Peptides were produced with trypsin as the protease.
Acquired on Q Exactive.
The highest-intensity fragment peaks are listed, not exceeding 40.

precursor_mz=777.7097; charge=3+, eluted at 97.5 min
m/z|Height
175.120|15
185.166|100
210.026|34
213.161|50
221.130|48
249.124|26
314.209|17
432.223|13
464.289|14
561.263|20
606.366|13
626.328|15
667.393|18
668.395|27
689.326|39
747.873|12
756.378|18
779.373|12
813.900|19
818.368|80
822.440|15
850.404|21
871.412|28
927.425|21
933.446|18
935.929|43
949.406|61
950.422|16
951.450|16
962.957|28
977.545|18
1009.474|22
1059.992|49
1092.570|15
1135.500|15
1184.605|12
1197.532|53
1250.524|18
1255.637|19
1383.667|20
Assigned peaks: [(464.289, "y4"), (606.366, "y6"), (977.545, "y9"), (1092.570, "y10"), (1255.637, "y11"), (756.378, "y14^2"), (813.900, "y15^2"), (871.412, "y16^2"), (935.929, "y17^2"), (1009.474, "y18^2"), (1059.992, "y19^2"), (213.161, "b2"), (314.209, "b3"), (747.873, "y14-NH3^2"), (927.425, "y17-NH3^2"), (185.166, "a2"), (221.130, "internal TF-CO"), (249.124, "internal TF")]
Sequences that fit:
#1 LVTFEDDQGAYDQKDAAGFIK, 99%
Theoretical neutral mass: 2330.1067 Da
Cleavages seen: 11 of 20
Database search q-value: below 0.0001
Looks chimeric with: IGEVHDGAATMDWMEQEQER, charge 3, m/z 778.00; its peaks: y1 175.120, y3 432.223, y4 561.263, y5 689.326, b8 779.373, y6 818.368, b9 850.404, y7 949.406, b12 1197.532, y9 1250.524